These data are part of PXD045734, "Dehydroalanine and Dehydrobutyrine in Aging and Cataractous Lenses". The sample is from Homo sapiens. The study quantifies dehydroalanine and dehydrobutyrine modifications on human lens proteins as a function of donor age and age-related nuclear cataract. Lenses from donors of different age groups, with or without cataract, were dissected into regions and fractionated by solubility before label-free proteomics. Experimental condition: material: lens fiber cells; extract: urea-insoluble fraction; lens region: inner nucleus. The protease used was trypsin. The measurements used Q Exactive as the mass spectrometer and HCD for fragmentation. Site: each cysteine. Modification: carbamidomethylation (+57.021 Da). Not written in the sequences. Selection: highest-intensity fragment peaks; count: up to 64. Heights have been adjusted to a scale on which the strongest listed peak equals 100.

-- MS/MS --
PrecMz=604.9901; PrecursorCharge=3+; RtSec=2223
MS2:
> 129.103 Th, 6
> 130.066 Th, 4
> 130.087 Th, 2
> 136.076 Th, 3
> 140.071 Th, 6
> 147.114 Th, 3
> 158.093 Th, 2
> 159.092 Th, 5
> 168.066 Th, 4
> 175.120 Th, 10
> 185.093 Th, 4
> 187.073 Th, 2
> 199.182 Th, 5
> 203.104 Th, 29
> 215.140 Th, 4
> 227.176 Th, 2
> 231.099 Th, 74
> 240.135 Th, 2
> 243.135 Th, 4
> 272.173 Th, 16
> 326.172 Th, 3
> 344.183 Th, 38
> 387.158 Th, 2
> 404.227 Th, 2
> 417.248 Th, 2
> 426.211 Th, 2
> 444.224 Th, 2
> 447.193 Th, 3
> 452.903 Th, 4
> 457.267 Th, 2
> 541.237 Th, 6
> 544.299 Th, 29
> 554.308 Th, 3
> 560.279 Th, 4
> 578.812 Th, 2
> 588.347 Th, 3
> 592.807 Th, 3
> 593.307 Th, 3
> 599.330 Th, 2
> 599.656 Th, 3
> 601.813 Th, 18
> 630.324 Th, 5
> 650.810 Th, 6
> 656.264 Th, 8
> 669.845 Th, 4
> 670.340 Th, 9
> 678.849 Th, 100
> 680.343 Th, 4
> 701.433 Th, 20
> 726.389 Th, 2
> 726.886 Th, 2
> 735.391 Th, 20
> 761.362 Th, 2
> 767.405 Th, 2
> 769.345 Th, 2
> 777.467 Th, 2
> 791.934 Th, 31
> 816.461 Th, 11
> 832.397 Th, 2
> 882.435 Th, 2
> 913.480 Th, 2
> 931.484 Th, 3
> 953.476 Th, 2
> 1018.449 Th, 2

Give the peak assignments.
175.120 is y1+; 404.227 is y3+; 588.347 is y5+; 701.433 is y6+; 816.461 is y7+; 931.484 is y8+; 544.299 is y9++; 601.813 is y10++; 630.324 is y11++; 678.849 is y12++; 735.391 is y13++; 791.934 is y14++; 231.099 is b2+; 344.183 is b3+; 457.267 is b4+; 158.093 is y1-NH3+; 913.480 is y8-H2O+; 592.807 is y10-H2O++; 669.845 is y12-H2O++; 670.340 is y12-NH3++; 726.389 is y13-H2O++; 326.172 is b3-H2O+; 203.104 is a2+; 199.182 is int. LL-CO; 215.140 is int. EL-CO; 227.176 is int. LL; 243.135 is int. EL; 426.211 is int. PGDR; 541.237 is int. PGDRD; 656.264 is int. PGDRDN[Deamidated]; 593.307 is y10-H2O++ isotope; 726.886 is y13-H2O++ isotope

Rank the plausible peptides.
TELLPGDRDN[Deamidated]LAIQTR [0.99]

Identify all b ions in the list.
b2, b3 and b4.

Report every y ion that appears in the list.
y1, y3, y5, y6, y7, y8, y9, y10, y11, y12, y13 and y14.